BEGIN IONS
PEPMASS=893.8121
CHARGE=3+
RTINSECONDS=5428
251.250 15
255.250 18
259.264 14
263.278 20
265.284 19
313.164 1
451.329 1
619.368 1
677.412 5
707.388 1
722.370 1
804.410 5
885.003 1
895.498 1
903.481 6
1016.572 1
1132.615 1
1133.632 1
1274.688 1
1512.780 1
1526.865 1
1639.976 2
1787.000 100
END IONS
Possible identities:
1. [TMTpro]-AAGDNAVIGNSSVSPETGAPEK[TMTpro] (strong)
Formula: C101[13C]14H189N27[15N]4O41 | Matched intensity: 9% | Backbone bonds with an ion: 6 of 21 | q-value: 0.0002
Ion assignments: b7 at 903.481, y3 at 677.412, b6 at 804.410, b8 at 1016.572, y8 at 1132.615, b11 at 1274.688

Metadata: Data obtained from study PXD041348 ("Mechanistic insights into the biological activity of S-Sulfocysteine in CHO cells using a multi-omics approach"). The material is from Cricetulus griseus. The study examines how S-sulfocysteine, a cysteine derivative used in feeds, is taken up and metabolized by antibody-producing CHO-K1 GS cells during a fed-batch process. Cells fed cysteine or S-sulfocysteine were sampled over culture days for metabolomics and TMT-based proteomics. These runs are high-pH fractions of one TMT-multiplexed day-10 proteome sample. Sample conditions: run type: fraction series; strain: CHO-K1 GS; material: cells; extract: tryptic peptides, high pH reversed-phase fraction; fraction: fraction 2. The digest was prepared with trypsin. Instrument of acquisition: timsTOF Pro.